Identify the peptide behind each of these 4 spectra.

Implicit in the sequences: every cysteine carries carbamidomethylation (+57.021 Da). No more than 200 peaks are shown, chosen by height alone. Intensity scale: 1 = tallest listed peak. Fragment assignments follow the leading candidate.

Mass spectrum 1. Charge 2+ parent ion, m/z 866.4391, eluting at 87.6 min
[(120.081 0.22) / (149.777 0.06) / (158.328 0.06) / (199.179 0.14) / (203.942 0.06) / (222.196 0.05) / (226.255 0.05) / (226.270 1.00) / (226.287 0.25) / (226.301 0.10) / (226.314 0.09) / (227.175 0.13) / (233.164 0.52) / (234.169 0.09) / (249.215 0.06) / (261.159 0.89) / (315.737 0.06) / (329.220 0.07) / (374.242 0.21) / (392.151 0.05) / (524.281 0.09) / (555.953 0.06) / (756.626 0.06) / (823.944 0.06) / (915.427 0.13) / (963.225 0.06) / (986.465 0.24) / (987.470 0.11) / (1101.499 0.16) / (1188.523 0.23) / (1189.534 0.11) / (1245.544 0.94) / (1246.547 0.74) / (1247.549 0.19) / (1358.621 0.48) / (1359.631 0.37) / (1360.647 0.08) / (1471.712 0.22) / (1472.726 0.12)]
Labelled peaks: 524.281 y4, 915.427 y7, 986.465 y8, 1101.499 y9, 1188.523 y10, 1245.544 y11, 1358.621 y12, 1471.712 y13, 261.159 b2, 374.242 b3, 233.164 a2, 199.179 int(II-CO), 227.175 int(II), 120.081 immonium F, 234.169 a2 iso1, 987.470 y8 iso1, 1189.534 y10 iso1, 1246.547 y11 iso1, 1247.549 y11 iso2, 1359.631 y12 iso1, 1472.726 y13 iso1
Rank 1: FIILGSDANNYYVSR
Certainty: 99%
Runners-up: none found
PTMs: none | Theoretical neutral mass: 1730.8628 Da | Backbone bonds with an ion: 8 of 14

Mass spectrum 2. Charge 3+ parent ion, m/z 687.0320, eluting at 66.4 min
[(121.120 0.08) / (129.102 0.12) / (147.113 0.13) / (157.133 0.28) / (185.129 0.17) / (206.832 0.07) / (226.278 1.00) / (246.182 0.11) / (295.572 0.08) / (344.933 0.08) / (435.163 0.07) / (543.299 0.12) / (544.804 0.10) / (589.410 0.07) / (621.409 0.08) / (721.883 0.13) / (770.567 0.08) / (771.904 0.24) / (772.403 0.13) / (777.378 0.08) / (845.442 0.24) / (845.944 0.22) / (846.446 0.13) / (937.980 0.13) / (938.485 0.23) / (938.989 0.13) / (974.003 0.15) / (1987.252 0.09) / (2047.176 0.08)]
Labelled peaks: 147.113 y1, 246.182 y2, 543.299 y9(2+), 771.904 y13(2+), 845.442 y14(2+), 937.980 y16(2+), 185.129 b2, 129.102 y1-H2O, 777.378 b14-H2O(2+), 157.133 a2, 772.403 y13(2+) iso1, 845.944 y14(2+) iso1, 846.446 y14(2+) iso2, 938.485 y16(2+) iso1, 938.989 y16(2+) iso2
Rank 1: LAGQFTLQDERPTNEIVK
Certainty: 90%
Runners-up: none found
PTMs: none | Theoretical neutral mass: 2058.0746 Da | Backbone bonds with an ion: 6 of 17

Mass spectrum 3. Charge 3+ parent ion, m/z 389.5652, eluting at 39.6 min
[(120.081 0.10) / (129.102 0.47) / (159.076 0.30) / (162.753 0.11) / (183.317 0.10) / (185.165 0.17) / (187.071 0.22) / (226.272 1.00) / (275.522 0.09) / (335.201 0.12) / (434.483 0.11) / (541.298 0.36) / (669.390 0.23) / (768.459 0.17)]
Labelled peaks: 541.298 y5, 669.390 y6, 335.201 y6(2+), 768.459 y7, 187.071 b2, 129.102 y1-H2O, 159.076 a2
Rank 1: DALVVKPEAPK
Certainty: 90%
Runners-up: none found
PTMs: none | Theoretical neutral mass: 1165.6707 Da | Backbone bonds with an ion: 4 of 10

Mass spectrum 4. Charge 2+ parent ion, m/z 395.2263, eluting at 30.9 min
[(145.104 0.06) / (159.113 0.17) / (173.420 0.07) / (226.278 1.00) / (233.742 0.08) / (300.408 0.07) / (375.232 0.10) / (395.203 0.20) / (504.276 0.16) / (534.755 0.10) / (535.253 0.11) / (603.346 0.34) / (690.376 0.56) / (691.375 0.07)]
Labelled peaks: 375.232 y3, 504.276 y4, 603.346 y5, 690.376 y6, 159.113 a2, 691.375 y6 iso1
Rank 1: VSVEVTR
Certainty: 99%
Runners-up: none found
PTMs: none | Theoretical neutral mass: 788.4392 Da | Backbone bonds with an ion: 4 of 6

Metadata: Species in the dataset: Synechocystis sp. PCC 6803 and Chlamydomonas reinhardtii. The study identifies interaction partners of the chloroplast protein VIA1 and the thylakoid remodelling factor VIPP1, using FLAG and anti-VIPP1 co-immunoprecipitation with mass spectrometry in Chlamydomonas reinhardtii under standard and high light, in wild type and via1 backgrounds, with bead-only or untagged controls. A FLAG IP of a tagged VIA1 ortholog in Synechocystis sp. PCC 6803 tests conservation. Digitonin lysis, anti-VIPP1 (Protein A Dynabeads) or anti-FLAG M2 immunoprecipitation, SDS-PAGE, in-gel reduction, alkylation and trypsin digestion; nano-LC C18 with Orbitrap Exploris 480 FAIMS DDA or Orbitrap Astral DIA. Sample details: extract: co-immunoprecipitation eluate, in-gel trypsin digest. Digestion enzyme: trypsin. These are HCD spectra.